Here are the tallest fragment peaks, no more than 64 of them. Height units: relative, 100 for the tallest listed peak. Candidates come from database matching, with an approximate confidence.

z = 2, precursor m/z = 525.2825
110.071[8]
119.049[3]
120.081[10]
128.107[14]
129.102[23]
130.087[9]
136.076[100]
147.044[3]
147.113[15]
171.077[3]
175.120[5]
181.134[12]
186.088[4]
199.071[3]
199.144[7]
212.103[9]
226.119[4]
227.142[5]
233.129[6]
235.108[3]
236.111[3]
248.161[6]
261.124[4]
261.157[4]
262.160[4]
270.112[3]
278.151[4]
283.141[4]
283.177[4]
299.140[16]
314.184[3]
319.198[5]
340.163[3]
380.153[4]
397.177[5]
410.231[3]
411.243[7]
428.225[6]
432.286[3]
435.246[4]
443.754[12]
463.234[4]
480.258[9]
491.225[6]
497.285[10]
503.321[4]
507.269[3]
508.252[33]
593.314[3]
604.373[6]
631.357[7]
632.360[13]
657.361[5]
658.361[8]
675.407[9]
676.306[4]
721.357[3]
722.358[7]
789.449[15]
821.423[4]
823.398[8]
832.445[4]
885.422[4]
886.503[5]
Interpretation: YPNATALATK (good)
Formula: C47H76N12O15; Monoisotopic mass: 1048.5553 Da; Precursor error: -4.6 ppm; Backbone bonds with an ion: 9 of 9; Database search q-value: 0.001; Observed mass: 1048.550 Da
Labelled peaks:
110.071[8] [n/a]
119.049[3] [n/a]
120.081[10] [n/a]
128.107[14] [n/a]
129.102[23] [y1-18]
130.087[9] [y1-17]
136.076[100] [imm(Y)]
147.044[3] [n/a]
147.113[15] [y1]
171.077[3] [n/a]
175.120[5] [n/a]
181.134[12] [n/a]
186.088[4] [n/a]
199.071[3] [n/a]
199.144[7] [n/a]
212.103[9] [n/a]
226.119[4] [n/a]
227.142[5] [n/a]
233.129[6] [a2]
235.108[3] [n/a]
236.111[3] [n/a]
248.161[6] [y2]
261.124[4] [b2]
261.157[4] [n/a]
262.160[4] [n/a]
270.112[3] [n/a]
278.151[4] [n/a]
283.141[4] [int(PNA)]
283.177[4] [n/a]
299.140[16] [n/a]
314.184[3] [n/a]
319.198[5] [y3]
340.163[3] [n/a]
380.153[4] [n/a]
397.177[5] [n/a]
410.231[3] [n/a]
411.243[7] [n/a]
428.225[6] [n/a]
432.286[3] [y4]
435.246[4] [y9-17^2]
443.754[12] [y9^2]
463.234[4] [n/a]
480.258[9] [n/a]
491.225[6] [n/a]
497.285[10] [n/a]
503.321[4] [y5]
507.269[3] [n/a]
508.252[33] [n/a]
593.314[3] [n/a]
604.373[6] [y6]
631.357[7] [n/a]
632.360[13] [n/a]
657.361[5] [n/a]
658.361[8] [n/a]
675.407[9] [y7]
676.306[4] [n/a]
721.357[3] [n/a]
722.358[7] [n/a]
789.449[15] [y8]
821.423[4] [n/a]
823.398[8] [n/a]
832.445[4] [n/a]
885.422[4] [n/a]
886.503[5] [y9]

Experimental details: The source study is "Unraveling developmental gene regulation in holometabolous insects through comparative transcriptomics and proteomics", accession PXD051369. The biological source of the sample is Bombyx mori. Experimental condition: material: whole animal; time: egg, freshly laid (white); stage: egg. The proteins underwent trypsin digestion. MS instrument: Orbitrap Exploris 480 | fragmentation: HCD.